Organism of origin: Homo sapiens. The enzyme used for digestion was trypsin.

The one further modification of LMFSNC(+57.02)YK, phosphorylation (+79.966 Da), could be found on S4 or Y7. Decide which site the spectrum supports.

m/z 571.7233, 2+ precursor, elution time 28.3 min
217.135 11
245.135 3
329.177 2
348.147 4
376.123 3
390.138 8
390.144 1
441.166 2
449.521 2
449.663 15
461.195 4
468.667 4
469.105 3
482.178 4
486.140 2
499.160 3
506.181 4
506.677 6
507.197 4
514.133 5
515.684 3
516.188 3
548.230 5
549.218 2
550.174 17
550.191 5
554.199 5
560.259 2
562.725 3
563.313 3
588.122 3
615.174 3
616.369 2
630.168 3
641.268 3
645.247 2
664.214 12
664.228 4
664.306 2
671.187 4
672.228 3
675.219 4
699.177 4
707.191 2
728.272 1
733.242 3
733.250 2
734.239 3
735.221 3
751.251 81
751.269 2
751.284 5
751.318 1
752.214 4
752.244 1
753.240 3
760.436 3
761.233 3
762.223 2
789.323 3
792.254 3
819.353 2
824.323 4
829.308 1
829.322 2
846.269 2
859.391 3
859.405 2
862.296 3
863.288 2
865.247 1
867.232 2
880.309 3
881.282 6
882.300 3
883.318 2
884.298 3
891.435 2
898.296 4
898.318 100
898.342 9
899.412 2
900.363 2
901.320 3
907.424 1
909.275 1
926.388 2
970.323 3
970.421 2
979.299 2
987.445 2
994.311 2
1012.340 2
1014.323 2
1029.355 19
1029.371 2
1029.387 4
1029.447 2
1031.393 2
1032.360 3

Site = Y7; peptide = LMFSNC(+57.02)Y(+79.97)K. The ions y2 at 390.144, y3 at 550.174 and y4 at 664.214 fit Y7 and not S4.

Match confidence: 99%
Ions assigned: {"y2": 390.144, "y3": 550.174, "y4": 664.214, "y5": 751.251, "y6": 898.318, "y6 2+": 449.663, "y7": 1029.355, "b2": 245.135, "y5-H2O": 733.242, "y6-H2O": 880.309, "y7-NH3": 1012.340, "y7-H2O 2+": 506.181, "a2": 217.135, "precursor-H2O 2+": 562.725}